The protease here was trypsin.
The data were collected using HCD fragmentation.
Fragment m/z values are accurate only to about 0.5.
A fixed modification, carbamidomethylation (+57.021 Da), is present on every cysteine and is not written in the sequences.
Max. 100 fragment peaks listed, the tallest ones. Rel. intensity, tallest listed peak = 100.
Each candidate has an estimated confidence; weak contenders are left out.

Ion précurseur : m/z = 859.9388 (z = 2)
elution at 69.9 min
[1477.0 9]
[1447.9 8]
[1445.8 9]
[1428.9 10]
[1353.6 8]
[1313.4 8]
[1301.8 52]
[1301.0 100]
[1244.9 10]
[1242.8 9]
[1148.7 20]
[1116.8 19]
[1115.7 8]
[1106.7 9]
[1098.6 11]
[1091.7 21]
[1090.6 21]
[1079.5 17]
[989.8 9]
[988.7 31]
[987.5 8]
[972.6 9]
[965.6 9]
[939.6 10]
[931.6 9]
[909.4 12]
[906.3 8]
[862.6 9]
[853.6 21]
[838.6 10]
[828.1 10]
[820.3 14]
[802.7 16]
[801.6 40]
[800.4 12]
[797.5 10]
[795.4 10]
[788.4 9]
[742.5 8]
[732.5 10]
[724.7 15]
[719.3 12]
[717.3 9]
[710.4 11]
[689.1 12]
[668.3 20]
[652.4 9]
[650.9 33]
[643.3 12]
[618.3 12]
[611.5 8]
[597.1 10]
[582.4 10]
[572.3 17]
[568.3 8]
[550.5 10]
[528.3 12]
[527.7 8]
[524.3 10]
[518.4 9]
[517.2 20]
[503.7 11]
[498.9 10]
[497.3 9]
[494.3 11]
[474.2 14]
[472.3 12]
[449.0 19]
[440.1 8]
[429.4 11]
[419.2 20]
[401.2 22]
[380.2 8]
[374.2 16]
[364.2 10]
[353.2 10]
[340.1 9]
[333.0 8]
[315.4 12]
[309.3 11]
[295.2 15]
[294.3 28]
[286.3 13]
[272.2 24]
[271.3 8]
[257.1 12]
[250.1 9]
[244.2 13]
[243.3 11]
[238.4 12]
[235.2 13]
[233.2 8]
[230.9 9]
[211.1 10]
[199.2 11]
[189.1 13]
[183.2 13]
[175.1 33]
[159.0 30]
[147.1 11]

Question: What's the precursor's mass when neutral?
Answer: (m/z − 1.00728) × 2 = 1717.863 Da.

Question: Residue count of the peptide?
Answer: Length: 15 residues.

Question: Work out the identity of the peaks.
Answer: 175.1 is y1, 732.5 is y6, 1090.6 is y9, 650.9 is y11++, 159.0 is b2, 272.2 is b3, 419.2 is b4, 987.5 is b9, 1115.7 is b10, 401.2 is b4-H2O, 611.5 is b6-H2O, 1098.6 is b10-NH3, 244.2 is a3

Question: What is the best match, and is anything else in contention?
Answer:
1. SALFPLTQEQEQTAR, very strong